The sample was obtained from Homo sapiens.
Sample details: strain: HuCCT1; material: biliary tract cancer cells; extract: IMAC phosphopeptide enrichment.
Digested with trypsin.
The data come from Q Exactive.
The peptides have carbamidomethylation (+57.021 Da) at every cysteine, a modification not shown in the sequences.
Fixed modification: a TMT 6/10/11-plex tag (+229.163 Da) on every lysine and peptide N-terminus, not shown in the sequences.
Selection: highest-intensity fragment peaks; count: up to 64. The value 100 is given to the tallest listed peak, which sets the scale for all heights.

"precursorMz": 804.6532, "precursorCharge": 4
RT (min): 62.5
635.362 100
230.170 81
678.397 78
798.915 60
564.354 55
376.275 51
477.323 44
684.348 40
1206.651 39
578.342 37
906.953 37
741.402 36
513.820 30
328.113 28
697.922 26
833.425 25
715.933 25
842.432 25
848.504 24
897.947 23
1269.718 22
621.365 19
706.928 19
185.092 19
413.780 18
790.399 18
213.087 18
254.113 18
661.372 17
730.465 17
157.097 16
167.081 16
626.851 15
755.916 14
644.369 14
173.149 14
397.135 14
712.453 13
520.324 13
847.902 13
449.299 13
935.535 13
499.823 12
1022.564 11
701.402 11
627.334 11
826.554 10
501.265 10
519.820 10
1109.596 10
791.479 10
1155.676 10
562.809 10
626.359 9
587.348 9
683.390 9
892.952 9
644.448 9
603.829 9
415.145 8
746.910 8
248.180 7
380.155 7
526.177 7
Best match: GKLS[Phospho]AEENPDDSEVPSSSGINSTK (confidence 0.99)
Mods: phosphorylation on S4 | Chemical formula: C123[13C]12H223N31[15N]3O53P | Theoretical neutral mass: 3214.5851 Da | Mass error: -0.4 ppm | Matched intensity: 72% | Bond coverage: 15 of 23 | Protein match: General transcription factor 3C polypeptide 3 (GTF3C3, Q9Y5Q9) | Taxon: Homo sapiens | Precursor neutral mass: 3214.584 Da | Stretches of unproven order: G1-K2, L3-E6, P9-D11, S12-V14
Marked peaks:
635.362 100 [b8-H3PO4 2+]
230.170 81 [tag ion]
678.397 78 [y4]
798.915 60 [b11-H3PO4 2+]
564.354 55 [y3]
376.275 51 [y1]
477.323 44 [y2]
684.348 40 [b8 2+]
1206.651 39 [y10]
578.342 37 [b7-H3PO4 2+]
906.953 37 [b13-H3PO4 2+]
741.402 36 [b10-H3PO4 2+]
513.820 30 [b6-H3PO4 2+]
328.113 28 [internal PDD]
697.922 26 [?]
833.425 25 [?]
715.933 25 [?]
842.432 25 [b12-H3PO4 2+]
848.504 24 [y6]
897.947 23 [?]
1269.718 22 [b8-H3PO4]
621.365 19 [?]
706.928 19 [?]
185.092 19 [internal PS]
413.780 18 [b4-H3PO4 2+]
790.399 18 [?]
213.087 18 [internal PD]
254.113 18 [?]
661.372 17 [y4-NH3]
730.465 17 [?]
157.097 16 [internal PS-CO]
167.081 16 [internal PS-H2O]
626.851 15 [?]
755.916 14 [?]
644.369 14 [?]
173.149 14 [?]
397.135 14 [?]
712.453 13 [?]
520.324 13 [?]
847.902 13 [b11 2+]
449.299 13 [b5-H3PO4 2+]
935.535 13 [y7]
499.823 12 [?]
1022.564 11 [y8]
701.402 11 [?]
627.334 11 [b7 2+]
826.554 10 [b4-H3PO4]
501.265 10 [?]
519.820 10 [?]
1109.596 10 [y9]
791.479 10 [y5]
1155.676 10 [b7-H3PO4]
562.809 10 [b6 2+]
626.359 9 [?]
587.348 9 [?]
683.390 9 [?]
892.952 9 [?]
644.448 9 [b2]
603.829 9 [y10 2+]
415.145 8 [internal PDDS]
746.910 8 [?]
248.180 7 [?]
380.155 7 [?]
526.177 7 [?]